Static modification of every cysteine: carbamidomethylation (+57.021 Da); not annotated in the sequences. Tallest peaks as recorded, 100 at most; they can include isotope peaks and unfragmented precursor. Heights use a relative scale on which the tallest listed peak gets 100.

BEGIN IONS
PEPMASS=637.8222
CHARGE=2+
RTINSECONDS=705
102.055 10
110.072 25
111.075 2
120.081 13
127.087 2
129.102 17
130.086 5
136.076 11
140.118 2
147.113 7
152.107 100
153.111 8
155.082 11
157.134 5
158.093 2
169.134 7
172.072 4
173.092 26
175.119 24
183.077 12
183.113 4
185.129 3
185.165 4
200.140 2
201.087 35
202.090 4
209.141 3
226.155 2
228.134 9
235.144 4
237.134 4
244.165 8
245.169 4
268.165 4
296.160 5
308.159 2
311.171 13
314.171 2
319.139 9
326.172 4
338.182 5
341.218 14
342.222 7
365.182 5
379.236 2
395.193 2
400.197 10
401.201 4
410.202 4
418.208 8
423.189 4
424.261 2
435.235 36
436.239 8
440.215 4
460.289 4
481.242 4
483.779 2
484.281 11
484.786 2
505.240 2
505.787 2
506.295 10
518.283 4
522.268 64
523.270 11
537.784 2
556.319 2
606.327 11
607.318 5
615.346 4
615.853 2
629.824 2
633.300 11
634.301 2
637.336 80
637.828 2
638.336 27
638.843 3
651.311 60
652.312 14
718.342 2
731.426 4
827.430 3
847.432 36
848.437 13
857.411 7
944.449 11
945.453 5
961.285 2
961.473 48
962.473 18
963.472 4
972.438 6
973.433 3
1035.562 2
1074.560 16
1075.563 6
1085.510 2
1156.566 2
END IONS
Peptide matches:
1. EALNK(cr)ESPYR (secure)
Modifications: crotonylation on K5 | Monoisotopic mass: 1273.6303 Da | Mass error: -0.3 ppm | Explained intensity: 54% | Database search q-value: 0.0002 | Species: Escherichia coli | Measured neutral mass: 1273.630 Da
Fragment annotation: 102.055 -> a1; 136.076 -> imm Y; 157.134 -> AL-CO internal; 158.093 -> y1-NH3; 173.092 -> a2; 175.119 -> y1; 183.077 -> b2-H2O; 185.129 -> AL internal; 200.140 -> LN-CO internal; 201.087 -> b2; 202.090 -> b2 isotope; 228.134 -> LN internal; 296.160 -> b3-H2O; 308.159 -> K(cr)E-H2O internal; 311.171 -> NK(cr) internal; 314.171 -> b3; 326.172 -> K(cr)E internal; 338.182 -> y2; 410.202 -> b4-H2O; 418.208 -> y3-NH3; 435.235 -> y3; 436.239 -> y3 isotope; 440.215 -> NK(cr)E internal; 481.242 -> y7(2+); 505.240 -> y4-NH3; 522.268 -> y4; 523.270 -> y4 isotope; 537.784 -> y8(2+); 606.327 -> b5-H2O; 633.300 -> y5-H2O; 634.301 -> y5-H2O isotope; 637.828 -> p(2+); 651.311 -> y5; 652.312 -> y5 isotope; 847.432 -> y6; 848.437 -> y6 isotope; 944.449 -> y7-NH3; 945.453 -> y7-NH3 isotope; 961.473 -> y7; 962.473 -> y7 isotope; 963.472 -> y7 2nd isotope; 1074.560 -> y8; 1075.563 -> y8 isotope

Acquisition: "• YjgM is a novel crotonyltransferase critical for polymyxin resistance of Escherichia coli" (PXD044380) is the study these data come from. Sample from Escherichia coli. Conditions of this sample: material: whole-cell protein; genotype: wild type; extract: crotonyl-lysine peptide enrichment. Proteins were subjected to digestion with trypsin. Run on Q Exactive, fragmented with HCD.